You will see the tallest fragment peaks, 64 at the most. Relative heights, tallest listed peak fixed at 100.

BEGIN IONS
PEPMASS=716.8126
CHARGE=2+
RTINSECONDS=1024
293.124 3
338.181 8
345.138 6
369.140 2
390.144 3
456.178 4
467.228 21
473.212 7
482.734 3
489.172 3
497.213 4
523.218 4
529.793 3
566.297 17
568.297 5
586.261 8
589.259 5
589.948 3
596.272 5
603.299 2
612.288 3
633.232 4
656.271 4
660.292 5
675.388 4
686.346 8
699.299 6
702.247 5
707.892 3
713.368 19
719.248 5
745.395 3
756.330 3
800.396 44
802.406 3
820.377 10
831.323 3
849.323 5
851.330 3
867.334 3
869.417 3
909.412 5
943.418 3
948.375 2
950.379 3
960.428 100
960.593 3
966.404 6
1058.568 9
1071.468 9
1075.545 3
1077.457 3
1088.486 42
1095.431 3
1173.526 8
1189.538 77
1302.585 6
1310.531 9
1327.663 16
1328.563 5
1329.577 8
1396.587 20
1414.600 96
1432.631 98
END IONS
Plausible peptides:
  NETQC[Carbamidomethyl]SFVEYR, 99%
Mods: carbamidomethylation on C5 | Calculated monoisotopic mass: 1431.6089 Da | Precursor mass error: +1.2 ppm | Matched intensity: 61% | Bond coverage: 8 of 10 | Neutral mass: 1431.611 Da | Stretches of unproven order: N1-E2, Y10-R11
Assignments:
338.181  y2
467.228  y3
566.297  y4
713.368  y5
800.396  y6
960.428  y7
1088.486  y8
1189.538  y9
345.138  b3
633.232  b5
867.334  b7
966.404  b8
1095.431  b9
1071.468  y8-NH3
586.261  y9-H2O++
456.178  b4-NH3
702.247  b6-H2O
849.323  b7-H2O
1432.631  precursor
390.144  int(TQC[Carbamidomethyl])

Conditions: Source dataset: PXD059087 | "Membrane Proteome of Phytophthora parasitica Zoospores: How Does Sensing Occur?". The sample was obtained from Phytophthora nicotianae. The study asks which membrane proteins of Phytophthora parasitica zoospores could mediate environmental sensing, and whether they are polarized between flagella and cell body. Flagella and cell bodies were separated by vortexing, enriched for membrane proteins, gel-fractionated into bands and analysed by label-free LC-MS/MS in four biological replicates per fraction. Conditions of this sample: material: zoospore flagella membrane fraction; time: zoospore stage; medium: V8 liquid medium, then 2% water agar for 7 days, zoospores released in water; extract: membrane-enriched (Mem-PER), SDS-PAGE gel band in-gel tryptic digest. Protease: trypsin. For these measurements the instrument was timsTOF Pro.